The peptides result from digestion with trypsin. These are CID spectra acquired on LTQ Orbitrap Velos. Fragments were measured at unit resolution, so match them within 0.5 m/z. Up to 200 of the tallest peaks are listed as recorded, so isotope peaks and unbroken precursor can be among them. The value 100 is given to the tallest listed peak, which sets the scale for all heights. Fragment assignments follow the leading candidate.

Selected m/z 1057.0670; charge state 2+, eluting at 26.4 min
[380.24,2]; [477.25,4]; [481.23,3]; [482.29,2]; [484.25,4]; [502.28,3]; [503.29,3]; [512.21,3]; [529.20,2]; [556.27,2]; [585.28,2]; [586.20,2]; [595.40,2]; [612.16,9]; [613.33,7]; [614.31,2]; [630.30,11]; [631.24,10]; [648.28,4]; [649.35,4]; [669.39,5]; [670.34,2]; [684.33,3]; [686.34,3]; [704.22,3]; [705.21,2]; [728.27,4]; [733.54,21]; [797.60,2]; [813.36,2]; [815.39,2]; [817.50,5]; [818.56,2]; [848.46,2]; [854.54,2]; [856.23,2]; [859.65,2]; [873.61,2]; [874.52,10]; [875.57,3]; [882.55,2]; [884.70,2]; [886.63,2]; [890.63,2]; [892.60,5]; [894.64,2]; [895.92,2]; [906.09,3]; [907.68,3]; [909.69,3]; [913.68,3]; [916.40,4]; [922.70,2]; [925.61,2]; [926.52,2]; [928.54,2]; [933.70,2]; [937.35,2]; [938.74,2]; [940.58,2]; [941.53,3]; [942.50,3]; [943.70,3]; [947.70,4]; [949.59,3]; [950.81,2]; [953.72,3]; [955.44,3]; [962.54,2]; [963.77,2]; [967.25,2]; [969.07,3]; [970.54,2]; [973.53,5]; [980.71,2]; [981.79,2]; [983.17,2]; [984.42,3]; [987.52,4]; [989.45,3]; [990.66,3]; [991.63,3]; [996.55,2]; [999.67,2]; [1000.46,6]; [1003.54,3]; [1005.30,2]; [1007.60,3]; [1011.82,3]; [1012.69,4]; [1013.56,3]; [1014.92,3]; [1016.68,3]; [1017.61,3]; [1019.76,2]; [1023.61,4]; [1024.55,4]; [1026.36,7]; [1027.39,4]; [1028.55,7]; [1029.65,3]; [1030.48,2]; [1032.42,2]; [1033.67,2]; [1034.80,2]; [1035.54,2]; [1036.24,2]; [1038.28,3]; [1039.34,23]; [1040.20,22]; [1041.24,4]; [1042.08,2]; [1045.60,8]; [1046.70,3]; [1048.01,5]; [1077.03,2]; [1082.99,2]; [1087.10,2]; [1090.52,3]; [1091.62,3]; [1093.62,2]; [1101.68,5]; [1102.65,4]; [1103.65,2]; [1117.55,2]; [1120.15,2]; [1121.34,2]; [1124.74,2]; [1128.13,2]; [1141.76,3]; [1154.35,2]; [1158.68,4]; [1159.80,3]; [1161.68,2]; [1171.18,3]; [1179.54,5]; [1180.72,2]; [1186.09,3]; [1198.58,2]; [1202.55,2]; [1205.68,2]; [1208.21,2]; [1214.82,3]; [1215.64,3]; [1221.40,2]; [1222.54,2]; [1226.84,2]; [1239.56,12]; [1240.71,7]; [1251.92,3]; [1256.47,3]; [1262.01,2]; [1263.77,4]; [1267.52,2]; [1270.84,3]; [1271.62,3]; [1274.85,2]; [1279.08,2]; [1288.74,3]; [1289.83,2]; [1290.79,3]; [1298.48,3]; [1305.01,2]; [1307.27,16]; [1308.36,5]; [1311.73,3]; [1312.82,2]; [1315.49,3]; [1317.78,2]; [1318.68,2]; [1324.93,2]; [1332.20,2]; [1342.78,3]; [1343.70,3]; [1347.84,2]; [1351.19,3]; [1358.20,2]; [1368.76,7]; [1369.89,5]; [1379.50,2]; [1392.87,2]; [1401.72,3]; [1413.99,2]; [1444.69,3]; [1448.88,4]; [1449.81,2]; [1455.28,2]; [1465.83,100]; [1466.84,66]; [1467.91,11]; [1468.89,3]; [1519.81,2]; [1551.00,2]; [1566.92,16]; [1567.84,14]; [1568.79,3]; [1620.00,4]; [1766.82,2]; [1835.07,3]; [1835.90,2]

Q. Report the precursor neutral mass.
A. 2112.119 Da, found by subtracting 1.00728 from the m/z and multiplying the difference by 2.

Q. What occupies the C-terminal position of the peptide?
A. The residue is lysine (K).

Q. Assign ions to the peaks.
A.
y4 477.25
y7 +LQV 817.50
y9 +EV 1045.60
y10 +I 1158.68
y12 +PL 1368.76
y13 +P 1465.83
y13++ 733.54
y14 +T 1566.92
b6 648.28
b9 +PPL 955.44
b5-H2O 529.20
b6-H2O 630.30
b7-NH3 728.27
b14-H2O 1519.81
b17-H2O 1835.07
y7 13C 818.56
y9 13C 1046.70
y10 13C 1159.80
y12 13C 1369.89
y13 13C 1466.84
y14 13C 1567.84

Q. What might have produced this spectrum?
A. QSMSLTPPLIEVLQVTDNK
Conf.: confident

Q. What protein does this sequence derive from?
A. Protein kintoun (DNAAF2, Q9NVR5), residues 645 to 663.

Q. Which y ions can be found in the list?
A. y4, y7, y9, y10, y12, y13 and y14.

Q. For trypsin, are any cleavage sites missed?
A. Zero missed sites.

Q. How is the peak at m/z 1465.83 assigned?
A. The signal at m/z 1465.83 corresponds to y13, namely the last 13 residues (PPLIEVLQVTDNK), charge 1+.